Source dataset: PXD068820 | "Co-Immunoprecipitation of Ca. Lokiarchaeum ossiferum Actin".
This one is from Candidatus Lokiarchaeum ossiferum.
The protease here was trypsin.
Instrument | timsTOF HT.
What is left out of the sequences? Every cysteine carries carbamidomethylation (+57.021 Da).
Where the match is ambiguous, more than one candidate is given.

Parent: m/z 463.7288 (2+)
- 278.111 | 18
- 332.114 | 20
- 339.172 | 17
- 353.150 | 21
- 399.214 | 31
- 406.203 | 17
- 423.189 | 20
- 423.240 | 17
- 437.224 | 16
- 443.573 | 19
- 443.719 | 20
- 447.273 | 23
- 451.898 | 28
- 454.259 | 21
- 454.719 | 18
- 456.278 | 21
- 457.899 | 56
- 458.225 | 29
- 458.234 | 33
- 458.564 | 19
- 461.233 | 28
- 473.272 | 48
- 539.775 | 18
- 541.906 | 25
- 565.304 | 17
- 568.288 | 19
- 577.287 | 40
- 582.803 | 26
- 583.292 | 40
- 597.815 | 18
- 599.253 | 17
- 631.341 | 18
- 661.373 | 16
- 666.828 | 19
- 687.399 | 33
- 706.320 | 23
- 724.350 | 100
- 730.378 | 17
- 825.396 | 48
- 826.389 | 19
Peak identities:
- 577.287: y5
- 724.350: y6
- 825.396: y7
- 454.719: prec-H2O^2+
Putative peptide: TTFSDEVK (prob. 90%)
PTMs: none
Molecular formula: C40H63N9O16
Precursor mass error: +4.1 ppm
Matched intensity: 20%
Cleavages seen: 3 of 7
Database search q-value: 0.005
Protein: Transcription regulator TrmB N-terminal domain-containing protein (NEF87_001274, A0ABY6HQY6)
Location: 183-190
Taxon: Candidatus Lokiarchaeum
Measured neutral mass: 925.443 Da